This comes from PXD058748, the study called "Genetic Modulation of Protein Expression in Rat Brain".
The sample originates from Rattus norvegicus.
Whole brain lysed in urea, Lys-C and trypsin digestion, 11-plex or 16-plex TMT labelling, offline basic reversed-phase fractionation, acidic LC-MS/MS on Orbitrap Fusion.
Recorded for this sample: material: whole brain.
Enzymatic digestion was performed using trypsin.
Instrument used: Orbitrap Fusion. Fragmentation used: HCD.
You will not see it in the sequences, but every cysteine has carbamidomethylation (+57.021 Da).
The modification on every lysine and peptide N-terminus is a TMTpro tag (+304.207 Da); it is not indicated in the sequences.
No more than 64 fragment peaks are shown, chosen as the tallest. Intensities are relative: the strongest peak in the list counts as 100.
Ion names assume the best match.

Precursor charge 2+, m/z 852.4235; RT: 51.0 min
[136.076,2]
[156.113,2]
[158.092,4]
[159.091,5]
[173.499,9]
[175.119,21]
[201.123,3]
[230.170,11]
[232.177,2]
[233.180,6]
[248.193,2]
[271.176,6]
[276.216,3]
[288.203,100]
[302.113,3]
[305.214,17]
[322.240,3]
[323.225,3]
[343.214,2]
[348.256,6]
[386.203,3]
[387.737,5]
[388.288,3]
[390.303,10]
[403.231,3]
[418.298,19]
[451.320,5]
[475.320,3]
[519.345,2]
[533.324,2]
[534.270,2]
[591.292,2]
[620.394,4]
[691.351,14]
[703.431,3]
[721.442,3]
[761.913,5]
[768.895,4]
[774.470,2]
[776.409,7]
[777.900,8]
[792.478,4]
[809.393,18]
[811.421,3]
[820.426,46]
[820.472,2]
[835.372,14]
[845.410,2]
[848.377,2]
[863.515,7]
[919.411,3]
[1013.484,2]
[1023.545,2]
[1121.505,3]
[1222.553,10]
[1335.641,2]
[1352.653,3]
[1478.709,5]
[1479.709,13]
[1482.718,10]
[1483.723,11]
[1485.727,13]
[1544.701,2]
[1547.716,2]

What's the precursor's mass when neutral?
1702.832 Da. Working: subtract the proton mass 1.00728 from the m/z, then multiply by 2.

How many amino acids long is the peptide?
A total of 12 residues.

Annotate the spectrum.
  175.119 y1
  288.203 y2
  403.231 y3
  534.270 y4
  418.298 b1
  519.345 b2
  620.394 b3
  721.442 b4
  792.478 b5
  863.515 b6
  1023.545 b7
  158.092 y1-17
  271.176 y2-17
  386.203 y3-17
  848.377 y7-64
  919.411 y8-64
  1121.505 y10-64
  1222.553 y11-64
  703.431 b4-18
  774.470 b5-18
  1352.653 b10-64
  390.303 a1
  820.426 precursor-64^2+
  305.214 cleaved tag

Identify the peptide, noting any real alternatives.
{"ITTTAACM(ox)MDLR": "good"}